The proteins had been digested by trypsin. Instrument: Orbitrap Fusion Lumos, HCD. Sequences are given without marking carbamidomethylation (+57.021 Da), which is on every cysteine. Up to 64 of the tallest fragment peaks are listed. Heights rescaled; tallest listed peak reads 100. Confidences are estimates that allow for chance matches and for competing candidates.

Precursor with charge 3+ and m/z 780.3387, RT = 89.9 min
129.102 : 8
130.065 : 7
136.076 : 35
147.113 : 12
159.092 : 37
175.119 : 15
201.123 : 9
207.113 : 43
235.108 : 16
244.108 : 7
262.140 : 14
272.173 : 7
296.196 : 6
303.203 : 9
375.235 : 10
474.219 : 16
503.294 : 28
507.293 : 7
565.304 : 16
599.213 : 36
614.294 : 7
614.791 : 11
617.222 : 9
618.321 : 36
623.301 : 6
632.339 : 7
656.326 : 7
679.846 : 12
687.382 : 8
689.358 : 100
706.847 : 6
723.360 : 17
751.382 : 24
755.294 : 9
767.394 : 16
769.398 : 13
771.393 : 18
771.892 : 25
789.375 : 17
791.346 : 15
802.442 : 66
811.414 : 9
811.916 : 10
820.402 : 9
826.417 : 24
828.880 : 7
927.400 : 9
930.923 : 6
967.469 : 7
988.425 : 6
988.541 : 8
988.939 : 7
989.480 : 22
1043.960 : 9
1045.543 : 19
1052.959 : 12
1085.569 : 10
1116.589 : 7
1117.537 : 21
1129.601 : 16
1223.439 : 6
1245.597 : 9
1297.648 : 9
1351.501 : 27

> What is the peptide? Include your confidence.
1) AYEDGFHQCDAGWLADQTVR, probability 99%

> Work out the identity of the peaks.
{"175.12": "y1", "375.24": "y3", "503.29": "y4", "618.32": "y5", "689.36": "y6", "802.44": "y7", "1045.54": "y9", "1116.59": "y10", "828.88": "y14++", "930.92": "y16++", "1052.96": "y18++", "235.11": "b2", "1223.44": "b10", "1351.50": "b12", "1043.96": "y18-H2O++", "207.11": "a2", "201.12": "internal TV", "244.11": "internal GW", "136.08": "Imm-Y", "159.09": "Imm-W"}

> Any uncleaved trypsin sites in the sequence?
There are none.

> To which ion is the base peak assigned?
m/z 689.358: y6, the last 6 residues (ADQTVR), charge 1+.